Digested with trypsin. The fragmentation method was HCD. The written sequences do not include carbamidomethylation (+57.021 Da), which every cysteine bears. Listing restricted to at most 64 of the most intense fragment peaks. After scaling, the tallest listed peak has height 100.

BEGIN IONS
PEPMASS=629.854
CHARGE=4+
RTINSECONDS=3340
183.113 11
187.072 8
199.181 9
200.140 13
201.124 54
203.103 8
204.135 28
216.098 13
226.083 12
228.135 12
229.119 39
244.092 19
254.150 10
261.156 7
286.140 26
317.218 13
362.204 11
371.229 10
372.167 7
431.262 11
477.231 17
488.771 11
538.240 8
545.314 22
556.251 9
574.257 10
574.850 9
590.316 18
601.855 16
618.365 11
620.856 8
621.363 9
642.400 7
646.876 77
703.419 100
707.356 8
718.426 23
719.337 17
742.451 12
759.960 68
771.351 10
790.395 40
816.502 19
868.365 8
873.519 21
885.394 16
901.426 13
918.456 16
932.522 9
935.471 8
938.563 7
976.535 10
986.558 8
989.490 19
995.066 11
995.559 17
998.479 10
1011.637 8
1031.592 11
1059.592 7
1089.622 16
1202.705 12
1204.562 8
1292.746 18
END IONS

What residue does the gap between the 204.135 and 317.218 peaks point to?
The residue mass of leucine or isoleucine (L/I) is 113.084, which matches the gap of 113.083.

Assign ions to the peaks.
204.135 = y2; 317.218 = y3; 431.262 = y4; 742.451 = y7; 1011.637 = y9; 574.850 = y10++; 618.365 = y11++; 1292.746 = y12; 646.876 = y12++; 703.419 = y13++; 759.960 = y14++; 816.502 = y15++; 873.519 = y16++; 995.066 = y18++; 1059.592 = y19++; 229.119 = b2; 286.140 = b3; 771.351 = b7; 885.394 = b8; 998.479 = b9; 986.558 = y18-NH3++; 868.365 = b8-NH3; 201.124 = a2; 187.072 = internal EG; 200.140 = internal NL-CO; 216.098 = internal EN-CO; 226.083 = internal EN-H2O; 228.135 = internal NL; 244.092 = internal EN; 371.229 = internal LIGS; 995.559 = y18++ M+1

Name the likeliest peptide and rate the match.
VEGLENENLLIGSHLRPTINIGK
Posterior probability: 0.99

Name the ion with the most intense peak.
The peak at m/z 703.419 is the ion y13++, which here means the last 13 residues (IGSHLRPTINIGK), charge 2+.

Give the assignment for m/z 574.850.
m/z 574.850 is labelled y10++, which refers to the last 10 residues (HLRPTINIGK), charge 2+.

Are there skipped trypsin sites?
Zero.